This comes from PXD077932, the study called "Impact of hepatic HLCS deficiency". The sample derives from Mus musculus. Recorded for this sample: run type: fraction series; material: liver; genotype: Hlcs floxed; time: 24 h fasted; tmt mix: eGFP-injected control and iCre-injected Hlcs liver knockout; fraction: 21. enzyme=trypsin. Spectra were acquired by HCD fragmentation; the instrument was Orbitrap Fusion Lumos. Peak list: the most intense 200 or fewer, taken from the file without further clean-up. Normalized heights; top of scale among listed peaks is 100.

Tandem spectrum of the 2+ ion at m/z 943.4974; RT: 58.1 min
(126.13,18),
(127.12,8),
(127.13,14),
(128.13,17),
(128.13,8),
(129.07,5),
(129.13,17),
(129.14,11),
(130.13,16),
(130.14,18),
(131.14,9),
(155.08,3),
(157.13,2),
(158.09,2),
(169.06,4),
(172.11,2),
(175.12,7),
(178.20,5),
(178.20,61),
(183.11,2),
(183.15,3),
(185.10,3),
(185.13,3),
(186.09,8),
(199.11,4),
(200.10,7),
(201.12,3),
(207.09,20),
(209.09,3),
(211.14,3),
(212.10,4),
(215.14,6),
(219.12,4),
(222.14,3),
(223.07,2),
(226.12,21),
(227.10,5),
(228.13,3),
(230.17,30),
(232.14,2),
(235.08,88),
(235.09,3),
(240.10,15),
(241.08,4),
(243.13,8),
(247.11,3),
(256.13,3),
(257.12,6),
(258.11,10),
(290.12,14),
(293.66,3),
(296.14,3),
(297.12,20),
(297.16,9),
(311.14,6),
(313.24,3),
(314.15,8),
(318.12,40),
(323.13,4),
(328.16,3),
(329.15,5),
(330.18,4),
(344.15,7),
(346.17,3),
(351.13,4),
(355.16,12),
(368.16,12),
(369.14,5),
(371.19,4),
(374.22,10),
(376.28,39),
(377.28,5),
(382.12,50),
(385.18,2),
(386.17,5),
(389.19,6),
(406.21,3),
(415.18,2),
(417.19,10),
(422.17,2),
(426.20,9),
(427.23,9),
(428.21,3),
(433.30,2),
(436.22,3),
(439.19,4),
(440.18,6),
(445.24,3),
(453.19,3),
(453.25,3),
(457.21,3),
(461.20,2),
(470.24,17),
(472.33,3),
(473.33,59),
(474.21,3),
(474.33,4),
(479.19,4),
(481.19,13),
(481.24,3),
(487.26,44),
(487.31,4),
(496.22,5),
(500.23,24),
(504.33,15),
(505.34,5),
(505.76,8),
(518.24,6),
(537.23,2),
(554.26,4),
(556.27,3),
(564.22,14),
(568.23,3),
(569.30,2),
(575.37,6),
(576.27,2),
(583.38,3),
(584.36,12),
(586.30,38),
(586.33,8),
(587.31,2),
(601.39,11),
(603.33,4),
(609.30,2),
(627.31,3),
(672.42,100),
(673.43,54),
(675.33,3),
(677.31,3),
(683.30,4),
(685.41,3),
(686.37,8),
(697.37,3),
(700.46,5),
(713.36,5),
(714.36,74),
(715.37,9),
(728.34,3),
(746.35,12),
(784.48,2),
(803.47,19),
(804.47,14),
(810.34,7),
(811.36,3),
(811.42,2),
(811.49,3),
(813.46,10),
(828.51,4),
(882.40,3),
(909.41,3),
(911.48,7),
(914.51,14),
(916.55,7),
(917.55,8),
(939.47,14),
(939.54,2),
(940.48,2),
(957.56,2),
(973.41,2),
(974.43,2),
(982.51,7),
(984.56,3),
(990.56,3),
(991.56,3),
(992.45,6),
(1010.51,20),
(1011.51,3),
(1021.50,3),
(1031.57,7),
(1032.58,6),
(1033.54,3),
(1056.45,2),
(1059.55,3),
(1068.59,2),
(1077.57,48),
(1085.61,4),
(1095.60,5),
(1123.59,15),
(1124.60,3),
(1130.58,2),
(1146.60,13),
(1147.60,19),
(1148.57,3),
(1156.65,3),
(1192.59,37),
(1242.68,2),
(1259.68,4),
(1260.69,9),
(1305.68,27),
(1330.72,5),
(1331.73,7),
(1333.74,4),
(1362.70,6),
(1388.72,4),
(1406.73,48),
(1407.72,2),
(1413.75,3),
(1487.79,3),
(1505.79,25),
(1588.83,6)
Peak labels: y1 (376.28), y2 (504.33), y3 (575.37), y4 (672.42), y5 (803.47), y6 (916.55), y7 (1031.57), y8 (1146.60), y9 (1259.68), y10 (1330.72), b2 (243.13), b3 (371.19), b4 (428.21), b5 (556.27), b6 (627.31), y2-17 (487.31), b6-18 (609.30), a2 (215.14), whole tag (230.17), tag reporter (126.13), tag reporter (127.12), tag reporter (127.13), tag reporter (128.13), tag reporter (128.13), tag reporter (129.13), tag reporter (129.14), tag reporter (130.13), tag reporter (130.14), tag reporter (131.14), y1 13C (377.28), y2 13C (505.34), y4 13C (673.43), y5 13C (804.47), y6 13C (917.55), y7 13C (1032.58), y10 13C (1331.73)
Proposed peptide: LEQGQAIDDLMPAQK[+229.1629] - 99%
Mods: a TMT 6/10/11-plex tag on K15
Monoisotopic mass: 1884.9818 Da
Precursor error: -0.8 ppm
Share of listed intensity explained: 26%
Bond coverage: 13 of 14
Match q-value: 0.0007
Source protein: Creatine kinase B-type (Ckb, Q04447)
Neutral mass: 1884.980 Da
Order not shown by the fragments: L1-E2